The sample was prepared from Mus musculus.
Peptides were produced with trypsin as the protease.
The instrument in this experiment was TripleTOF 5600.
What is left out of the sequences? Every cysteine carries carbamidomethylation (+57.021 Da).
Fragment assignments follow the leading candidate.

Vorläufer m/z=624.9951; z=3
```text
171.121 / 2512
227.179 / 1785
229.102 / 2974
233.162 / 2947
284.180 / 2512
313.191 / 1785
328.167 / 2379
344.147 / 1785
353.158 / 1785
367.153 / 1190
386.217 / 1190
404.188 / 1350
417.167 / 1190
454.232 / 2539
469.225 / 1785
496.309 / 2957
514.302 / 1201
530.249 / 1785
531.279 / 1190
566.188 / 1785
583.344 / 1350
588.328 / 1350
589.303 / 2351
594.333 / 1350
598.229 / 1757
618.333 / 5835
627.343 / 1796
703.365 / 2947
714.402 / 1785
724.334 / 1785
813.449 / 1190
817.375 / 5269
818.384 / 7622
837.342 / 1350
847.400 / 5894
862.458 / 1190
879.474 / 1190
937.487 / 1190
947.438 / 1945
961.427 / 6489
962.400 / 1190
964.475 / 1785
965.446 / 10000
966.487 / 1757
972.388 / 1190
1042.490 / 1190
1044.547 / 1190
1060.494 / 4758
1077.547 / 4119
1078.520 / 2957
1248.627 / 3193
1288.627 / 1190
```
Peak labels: 618.333 = y6 | 847.400 = y8 | 961.427 = y9 | 1060.494 = y10 | 1288.627 = y12 | 227.179 = b2 | 714.402 = b7 | 1042.490 = y10-H2O | 496.309 = b5-H2O | 328.167 = int. PMV
Putative peptide: LITSVAEVVNNDPMVGSK
How sure: 90%
Lower-ranked matches: n/a
Modified residues: none | Chemical formula: C80H137N21O28S | Monoisotopic mass: 1871.9663 Da | Cleavages seen: 7 of 17 | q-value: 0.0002 | Protein's organism: Mus musculus | Measured neutral mass: 1871.963 Da